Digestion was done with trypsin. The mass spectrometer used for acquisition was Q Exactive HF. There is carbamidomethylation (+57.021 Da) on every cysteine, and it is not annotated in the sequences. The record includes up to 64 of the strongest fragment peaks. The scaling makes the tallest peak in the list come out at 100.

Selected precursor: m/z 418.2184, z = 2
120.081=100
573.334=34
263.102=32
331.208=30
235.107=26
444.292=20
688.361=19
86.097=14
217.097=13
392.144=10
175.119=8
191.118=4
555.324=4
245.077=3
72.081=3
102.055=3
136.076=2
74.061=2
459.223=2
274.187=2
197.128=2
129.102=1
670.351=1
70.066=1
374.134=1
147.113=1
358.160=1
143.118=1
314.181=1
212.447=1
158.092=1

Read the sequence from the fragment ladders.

Precursor at m/z 418.2184 and 2+, hence neutral mass 834.422 Da.

y fragments, read from the C-terminus, starting with one water and one proton (19.018):
y1 175.119: +156.101 = R
y2 274.187: +99.068 = V
y3 331.208: +57.021 = G
y4 444.292: +113.084 = L/I
y5 573.334: +129.042 = E
y6 688.361: +115.027 = D
Remainder from the last y ion to MH+: 147.07 = F

b ladder as read from the N-terminus, with a proton (1.007) as the base:
b2 263.102: +262.095 = a mass that would fit D + F, or M + M
b3 392.144: +129.042 = E

The peptide comes out as FDELGVR, calculated mass 834.424 Da. The masses do not tell L from I, so that choice is not read from the ladders.

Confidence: very strong, 99%
Interpreted peaks:
72.081,immonium V
86.097,immonium L/I
102.055,immonium E
120.081,immonium F
158.092,y(1)-17
175.119,y(1)
235.107,a(2)
245.077,internal DE
263.102,b(2)
274.187,y(2)
314.181,y(3)-17
331.208,y(3)
358.160,internal DEL
374.134,b(3)-18
392.144,b(3)
444.292,y(4)
555.324,y(5)-18
573.334,y(5)
670.351,y(6)-18
688.361,y(6)